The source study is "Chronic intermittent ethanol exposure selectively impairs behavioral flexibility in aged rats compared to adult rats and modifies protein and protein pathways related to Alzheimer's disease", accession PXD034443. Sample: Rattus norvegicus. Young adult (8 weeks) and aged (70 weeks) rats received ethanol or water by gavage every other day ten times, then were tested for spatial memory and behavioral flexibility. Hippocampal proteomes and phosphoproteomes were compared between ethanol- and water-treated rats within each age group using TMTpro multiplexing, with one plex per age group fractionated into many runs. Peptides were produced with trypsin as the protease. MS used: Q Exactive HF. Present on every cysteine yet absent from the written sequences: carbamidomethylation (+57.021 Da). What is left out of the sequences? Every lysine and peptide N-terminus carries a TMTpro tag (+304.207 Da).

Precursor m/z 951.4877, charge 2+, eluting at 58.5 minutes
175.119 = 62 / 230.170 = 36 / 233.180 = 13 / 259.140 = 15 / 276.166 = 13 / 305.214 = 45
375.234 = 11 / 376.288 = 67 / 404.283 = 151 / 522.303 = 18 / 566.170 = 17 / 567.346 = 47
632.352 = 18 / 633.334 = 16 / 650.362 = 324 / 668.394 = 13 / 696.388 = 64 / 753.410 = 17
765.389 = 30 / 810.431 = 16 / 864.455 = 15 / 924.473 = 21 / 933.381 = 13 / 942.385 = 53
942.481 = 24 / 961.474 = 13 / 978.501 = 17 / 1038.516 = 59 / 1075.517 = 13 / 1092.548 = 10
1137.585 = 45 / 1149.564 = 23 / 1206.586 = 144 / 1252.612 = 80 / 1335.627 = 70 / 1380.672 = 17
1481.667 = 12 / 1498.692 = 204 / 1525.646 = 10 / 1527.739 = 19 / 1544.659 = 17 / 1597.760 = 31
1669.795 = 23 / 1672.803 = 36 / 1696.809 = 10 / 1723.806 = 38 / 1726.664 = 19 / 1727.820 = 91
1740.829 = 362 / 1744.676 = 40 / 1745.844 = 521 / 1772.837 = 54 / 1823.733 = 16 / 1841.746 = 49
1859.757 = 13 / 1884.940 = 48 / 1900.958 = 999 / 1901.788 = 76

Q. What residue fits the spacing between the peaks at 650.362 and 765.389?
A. With a residue mass of 115.027, aspartate (D) matches the gap of 115.027.

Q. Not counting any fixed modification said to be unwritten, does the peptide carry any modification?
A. No, none.

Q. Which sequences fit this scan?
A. VYEGGNNVDQFVTR
Match confidence: very high

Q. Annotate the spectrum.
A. 175.12 y1, 259.14 y2-NH3, 276.17 y2, 305.21 cleaved tag, 375.23 y3, 376.29 a1, 404.28 b1, 522.30 y4, 567.35 b2, 632.35 y5-H2O, 633.33 y5-NH3, 650.36 y5, 668.39 a3, 696.39 b3, 753.41 b4, 765.39 y6, 810.43 b5, 864.46 y7, 924.47 b6, 942.48 precursor-H2O²⁺, 961.47 y8-NH3, 978.50 y8, 1038.52 b7, 1075.52 y9-NH3, 1092.55 y9, 1137.59 b8, 1149.56 y10, 1206.59 y11, 1252.61 b9, 1335.63 y12, 1380.67 b10, 1481.67 y13-NH3, 1498.69 y13, 1527.74 b11

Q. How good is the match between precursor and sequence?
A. With a calculated m/z of 951.4875, the error comes to +0.2 ppm.

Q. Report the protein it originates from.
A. N-terminal EF-hand calcium-binding protein 2 (Necab2, F1LQY6), residues 157 to 170.

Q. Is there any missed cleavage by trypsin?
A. Zero missed sites.

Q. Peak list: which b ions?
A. b1, b2, b3, b4, b5, b6, b7, b8, b9, b10 and b11.